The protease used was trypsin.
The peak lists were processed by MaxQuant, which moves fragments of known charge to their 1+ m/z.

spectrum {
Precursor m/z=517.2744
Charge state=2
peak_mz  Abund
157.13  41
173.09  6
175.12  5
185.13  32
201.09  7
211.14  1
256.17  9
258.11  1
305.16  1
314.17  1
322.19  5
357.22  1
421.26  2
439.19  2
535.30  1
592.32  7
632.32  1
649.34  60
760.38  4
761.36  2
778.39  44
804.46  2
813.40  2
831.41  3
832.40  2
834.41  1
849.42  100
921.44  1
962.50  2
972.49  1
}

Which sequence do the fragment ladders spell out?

For precursor m/z 517.2744 and charge 2+: neutral mass 1032.534 Da.

y-ion ladder, read starting at the C-terminus, from H2O plus a proton (19.018):
y1 175.12: +156.10 = R
y2 322.19: +147.07 = F
y3 421.26: +99.07 = V
y4 535.30: +114.04 = N
y5 592.32: +57.02 = G
y6 649.34: +57.02 = G
y7 778.39: +129.05 = E
y8 849.42: +71.03 = A
y9 962.50: +113.08 = L/I
The last y ion falls 71.04 short of MH+, which corresponds to A

For the b series, read from the N-terminus and start from a proton (1.007):
b2 185.13: +184.12 = perhaps A + L/I (order unknown)
b3 256.17: +71.04 = A

The match is ALAEGGNVFR (calculated mass 1032.535 Da). Telling L from I takes more than these masses.

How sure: high
Fragment annotation:
- 175.12: y1 +R
- 322.19: y2 +F
- 421.26: y3 +V
- 535.30: y4 +N
- 592.32: y5 +G
- 649.34: y6 +G
- 778.39: y7 +E
- 849.42: y8 +A
- 962.50: y9 +L
- 185.13: b2 +AL
- 256.17: b3 +A
- 305.16: y2-NH3
- 632.32: y6-NH3
- 760.38: y7-H2O
- 761.36: y7-NH3
- 831.41: y8-H2O
- 832.40: y8-NH3
- 157.13: a2
- 173.09: internal AE-CO
- 201.09: internal AE
- 258.11: internal AEG
- 314.17: internal LAE